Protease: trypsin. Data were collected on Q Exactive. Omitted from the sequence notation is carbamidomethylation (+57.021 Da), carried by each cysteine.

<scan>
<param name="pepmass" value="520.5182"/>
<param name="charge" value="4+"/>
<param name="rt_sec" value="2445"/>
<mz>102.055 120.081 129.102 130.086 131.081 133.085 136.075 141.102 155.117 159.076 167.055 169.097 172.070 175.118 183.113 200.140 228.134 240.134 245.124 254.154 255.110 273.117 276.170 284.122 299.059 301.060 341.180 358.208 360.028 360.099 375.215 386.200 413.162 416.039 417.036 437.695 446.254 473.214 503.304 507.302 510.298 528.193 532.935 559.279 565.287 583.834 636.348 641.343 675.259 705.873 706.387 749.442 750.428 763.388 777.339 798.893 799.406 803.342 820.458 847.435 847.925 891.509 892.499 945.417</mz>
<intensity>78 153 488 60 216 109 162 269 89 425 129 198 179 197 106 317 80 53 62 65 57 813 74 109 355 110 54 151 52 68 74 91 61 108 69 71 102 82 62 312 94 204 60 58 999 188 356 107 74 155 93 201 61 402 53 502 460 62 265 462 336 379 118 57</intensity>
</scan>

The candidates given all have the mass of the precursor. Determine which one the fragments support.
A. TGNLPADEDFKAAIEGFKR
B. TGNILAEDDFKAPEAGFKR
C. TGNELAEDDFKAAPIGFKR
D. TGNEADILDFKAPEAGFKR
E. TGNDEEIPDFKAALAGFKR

The answer is A.

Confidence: very strong, 99%
Peak assignments:
y1	175.118
y4	507.302
y4^2+	254.154
y5	636.348
y6	749.442
y6^2+	375.215
y7	820.458
y8	891.509
y8^2+	446.254
y9^2+	510.298
y10^2+	583.834
y11^2+	641.343
y12^2+	705.873
y13^2+	763.388
y14^2+	798.893
y14^3+	532.935
y15^2+	847.435
y15^3+	565.287
b2	159.076
b3	273.117
b4	386.200
b3-18	255.110
a2	131.081
a3	245.124
a4	358.208
int(PA-28)	141.102
int(PA)	169.097
int(GN)	172.070
int(KA)	200.140
int(NL)	228.134
int(FK)	276.170
int(PAD)	284.122
int(DED)	360.099
int(PADE)	413.162
int(PADED)	528.193
int(PADEDF)	675.259
Imm-E	102.055
Imm-F	120.081